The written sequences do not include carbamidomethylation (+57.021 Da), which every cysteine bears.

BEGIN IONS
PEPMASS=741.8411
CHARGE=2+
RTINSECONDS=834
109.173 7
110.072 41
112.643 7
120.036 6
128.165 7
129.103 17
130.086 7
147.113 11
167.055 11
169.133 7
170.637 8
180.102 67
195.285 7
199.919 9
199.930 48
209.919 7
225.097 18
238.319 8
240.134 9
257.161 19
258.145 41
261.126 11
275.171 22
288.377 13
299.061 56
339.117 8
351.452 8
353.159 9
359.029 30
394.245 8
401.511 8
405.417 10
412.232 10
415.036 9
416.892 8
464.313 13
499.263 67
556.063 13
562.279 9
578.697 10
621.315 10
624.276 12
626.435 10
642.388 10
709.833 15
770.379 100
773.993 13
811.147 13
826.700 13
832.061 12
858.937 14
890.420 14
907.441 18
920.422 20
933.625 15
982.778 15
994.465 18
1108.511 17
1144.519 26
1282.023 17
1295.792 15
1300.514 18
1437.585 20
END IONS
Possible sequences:
* LM[+15.9949]NNSHGVDSHQK [near certain, 99%]
Modifications: oxidation on M2
Calculated monoisotopic mass: 1481.6681 Da
Backbone bonds with an ion: 9 of 12
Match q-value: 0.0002
Protein's organism: Schistosoma mansoni
Residues whose order the peaks leave open: L1-M2, G7-D9
Peak assignments: immonium H 110.072; y1-H2O+ 129.103; y1-NH3+ 130.086; y1+ 147.113; y2-H2O+ 257.161; y2-NH3+ 258.145; b2+ 261.126; y2+ 275.171; SHQ internal 353.159; y3+ 412.232; y4+ 499.263; y7+ 770.379; y8-NH3+ 890.420; y8+ 907.441; b9-CH4SO+ 920.422; y9+ 994.465; y10+ 1108.511; b11-CH4SO+ 1144.519

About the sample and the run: The biological material was derived from Schistosoma mansoni. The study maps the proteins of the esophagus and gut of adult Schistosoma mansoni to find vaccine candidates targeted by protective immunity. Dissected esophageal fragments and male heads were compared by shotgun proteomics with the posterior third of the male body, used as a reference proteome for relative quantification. Conditions of this sample: material: esophageal fragment; time: adult, 45 days after mouse infection. Protein cleavage by trypsin.